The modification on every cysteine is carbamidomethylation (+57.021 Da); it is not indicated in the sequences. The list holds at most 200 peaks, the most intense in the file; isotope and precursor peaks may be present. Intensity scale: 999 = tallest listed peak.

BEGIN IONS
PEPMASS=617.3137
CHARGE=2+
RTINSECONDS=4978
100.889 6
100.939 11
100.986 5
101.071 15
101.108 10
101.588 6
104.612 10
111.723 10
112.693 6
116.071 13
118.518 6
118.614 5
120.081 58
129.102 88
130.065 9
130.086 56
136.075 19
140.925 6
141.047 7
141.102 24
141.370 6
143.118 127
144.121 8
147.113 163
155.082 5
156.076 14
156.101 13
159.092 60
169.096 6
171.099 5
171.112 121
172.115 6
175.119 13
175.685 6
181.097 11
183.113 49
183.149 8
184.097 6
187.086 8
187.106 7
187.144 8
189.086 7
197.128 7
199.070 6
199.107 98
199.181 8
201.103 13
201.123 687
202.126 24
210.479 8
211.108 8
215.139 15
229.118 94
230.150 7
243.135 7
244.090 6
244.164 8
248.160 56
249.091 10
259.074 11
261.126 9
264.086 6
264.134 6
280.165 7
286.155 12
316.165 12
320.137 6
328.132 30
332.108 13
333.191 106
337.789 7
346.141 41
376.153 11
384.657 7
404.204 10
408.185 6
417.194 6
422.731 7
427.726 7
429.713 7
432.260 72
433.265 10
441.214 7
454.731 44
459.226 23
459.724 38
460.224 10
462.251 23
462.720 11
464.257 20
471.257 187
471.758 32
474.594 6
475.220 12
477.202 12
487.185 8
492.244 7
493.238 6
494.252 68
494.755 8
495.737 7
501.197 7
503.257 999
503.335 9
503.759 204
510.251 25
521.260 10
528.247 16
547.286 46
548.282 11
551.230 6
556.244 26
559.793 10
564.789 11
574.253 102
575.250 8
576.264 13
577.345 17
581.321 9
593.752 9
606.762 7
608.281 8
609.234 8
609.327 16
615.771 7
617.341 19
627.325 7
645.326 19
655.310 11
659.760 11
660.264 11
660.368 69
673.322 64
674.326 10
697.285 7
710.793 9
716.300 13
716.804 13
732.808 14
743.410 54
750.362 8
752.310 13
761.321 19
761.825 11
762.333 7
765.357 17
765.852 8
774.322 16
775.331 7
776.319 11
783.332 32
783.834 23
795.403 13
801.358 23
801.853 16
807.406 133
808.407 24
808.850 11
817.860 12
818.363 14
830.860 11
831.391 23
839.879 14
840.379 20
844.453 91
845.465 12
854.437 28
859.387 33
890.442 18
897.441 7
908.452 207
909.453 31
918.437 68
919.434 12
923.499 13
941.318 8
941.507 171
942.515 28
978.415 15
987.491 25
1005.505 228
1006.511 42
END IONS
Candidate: DLPTM[+15.9949]LDVWK
Estimated probability: 99%
Elemental formula: C56H88N12O17S | Error: +1.4 ppm | Intensity explained: 73% | Bond coverage: 9 of 9 | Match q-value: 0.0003
Marked peaks: 147.113 [y1 +K] | 333.191 [y2 +W] | 432.260 [y3 +V] | 547.286 [y4 +D] | 660.368 [y5 +L] | 807.406 [y6 +M[+15.9949]] | 404.204 [y6++] | 908.452 [y7 +T] | 454.731 [y7++] | 1005.505 [y8 +P] | 503.257 [y8++] | 559.793 [y9++ +L] | 229.118 [b2 +DL] | 574.253 [b5 +PTM[+15.9949]] | 129.102 [y1-H2O] | 130.086 [y1-NH3] | 316.165 [y2-NH3] | 743.410 [y6-CH4SO] | 844.453 [y7-CH4SO] | 890.442 [y7-H2O] | 422.731 [y7-CH4SO++] | 941.507 [y8-CH4SO] | 987.491 [y8-H2O] | 471.257 [y8-CH4SO++] | 494.252 [y8-H2O++] | 211.108 [b2-H2O] | 510.251 [b5-CH4SO] | 556.244 [b5-H2O] | 201.123 [a2] | 171.112 [PT-CO internal] | 181.097 [PT-H2O internal] | 199.107 [PT internal] | 249.091 [TM[+15.9949] internal] | 261.126 [M[+15.9949]L internal] | 286.155 [VW internal] | 328.132 [PTM[+15.9949]-H2O internal] | 346.141 [PTM[+15.9949] internal] | 376.153 [M[+15.9949]LD internal] | 459.226 [LPTM[+15.9949] internal] | 475.220 [M[+15.9949]LDV internal] | 477.202 [TM[+15.9949]LD internal] | 673.322 [PTM[+15.9949]LDV internal] | 101.108 [imm(K)] | 159.092 [imm(W)] | 172.115 [PT-CO internal 13C] | 202.126 [a2 13C] | 433.265 [y3 13C] | 471.758 [y8-CH4SO++ 13C] | 494.755 [y8-H2O++ 13C] | 503.759 [y8++ 13C] | 674.326 [PTM[+15.9949]LDV internal 13C] | 808.407 [y6 13C] | 909.453 [y7 13C] | 942.515 [y8-CH4SO 13C] | 1006.511 [y8 13C]

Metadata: Origin (species): Marchantia polymorpha. Sample conditions: run type: fraction series; material: thallus with rhizoids; pooled conditions: Tak-1, Tak-2, Mpfer-1, Mpmri-1; extract: strong cation exchange fractionation; fraction: SCX fraction 5. For digestion, trypsin was used. Acquired on Q Exactive Plus with HCD.